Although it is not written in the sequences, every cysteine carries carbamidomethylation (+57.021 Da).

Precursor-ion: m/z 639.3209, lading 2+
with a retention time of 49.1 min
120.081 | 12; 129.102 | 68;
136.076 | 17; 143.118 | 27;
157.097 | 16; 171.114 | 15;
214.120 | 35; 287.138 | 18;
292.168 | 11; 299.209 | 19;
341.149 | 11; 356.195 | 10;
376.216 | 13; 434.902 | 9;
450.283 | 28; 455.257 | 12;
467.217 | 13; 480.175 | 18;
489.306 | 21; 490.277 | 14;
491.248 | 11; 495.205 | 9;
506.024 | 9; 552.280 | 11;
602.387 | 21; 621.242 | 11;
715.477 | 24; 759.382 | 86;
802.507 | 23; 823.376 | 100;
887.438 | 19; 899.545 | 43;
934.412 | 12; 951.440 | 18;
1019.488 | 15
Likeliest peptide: GVGLQPFDAAM[Oxidation]R - 65%; none of these - 35%
Precursor neutral mass: 1276.627 Da
What each peak is:
120.081,F immonium
129.102,a2
157.097,b2
214.120,b3
455.257,b5
467.217,y8-H2O^2
759.382,y7-CH4SO
823.376,y7
887.438,y8-CH4SO
934.412,y8-NH3
951.440,y8

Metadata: Organisms in this study: Lathyrus oleraceus and Aspergillus oryzae RIB40. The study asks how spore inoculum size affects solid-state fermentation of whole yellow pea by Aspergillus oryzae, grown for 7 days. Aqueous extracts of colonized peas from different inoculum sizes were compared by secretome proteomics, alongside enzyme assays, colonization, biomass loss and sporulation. Aqueous extracts of colonized peas; SDC lysis, TCEP/CAA reduction-alkylation, Lys-C/trypsin digestion, C18 cleanup; nanoLC C18 85 min gradient, Orbitrap Exploris 480 DDA HCD, technical triplicates. The protease used was trypsin. The data come from Orbitrap Exploris 480.